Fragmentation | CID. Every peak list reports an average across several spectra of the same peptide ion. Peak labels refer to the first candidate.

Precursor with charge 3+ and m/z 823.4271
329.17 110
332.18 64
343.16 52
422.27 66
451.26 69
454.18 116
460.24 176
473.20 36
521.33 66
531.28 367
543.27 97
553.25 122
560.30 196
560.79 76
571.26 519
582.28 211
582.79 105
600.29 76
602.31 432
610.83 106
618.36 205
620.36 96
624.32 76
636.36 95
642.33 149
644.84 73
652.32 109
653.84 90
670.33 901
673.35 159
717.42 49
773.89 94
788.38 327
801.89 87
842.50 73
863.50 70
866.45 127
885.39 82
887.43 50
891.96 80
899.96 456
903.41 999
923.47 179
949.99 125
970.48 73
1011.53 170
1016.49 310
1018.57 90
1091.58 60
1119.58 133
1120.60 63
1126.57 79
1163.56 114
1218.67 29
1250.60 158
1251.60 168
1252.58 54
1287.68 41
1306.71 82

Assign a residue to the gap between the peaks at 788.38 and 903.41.
A residue mass of 115.03, that of aspartate (D), matches the observed gap of 115.03.

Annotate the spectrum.
332.18 -> y4; 343.16 -> int AGVD; 454.18 -> b5-H2O; 460.24 -> y6; 531.28 -> y7; 543.27 -> a6; 553.25 -> b6-H2O; 571.26 -> b6; 582.28 -> y13^2; 582.79 -> y13^2 M+1; 602.31 -> y8; 642.33 -> a7; 652.32 -> b7-H2O; 670.33 -> b7; 673.35 -> y9; 788.38 -> y10; 801.89 -> y18^2; 866.45 -> b9; 885.39 -> y11-H2O; 899.96 -> y20^2; 903.41 -> y11; 923.47 -> b10; 1016.49 -> y12; 1091.58 -> a12; 1119.58 -> b12; 1120.60 -> b12 M+1; 1163.56 -> y13; 1218.67 -> b13; 1250.60 -> y14; 1251.60 -> y14 M+1; 1287.68 -> b14-H2O

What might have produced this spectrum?
  EAGVDVVPVGPVVSFLDDAAAGAGGAK	near certain

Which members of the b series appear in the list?
b6, b7, b9, b10, b12 and b13.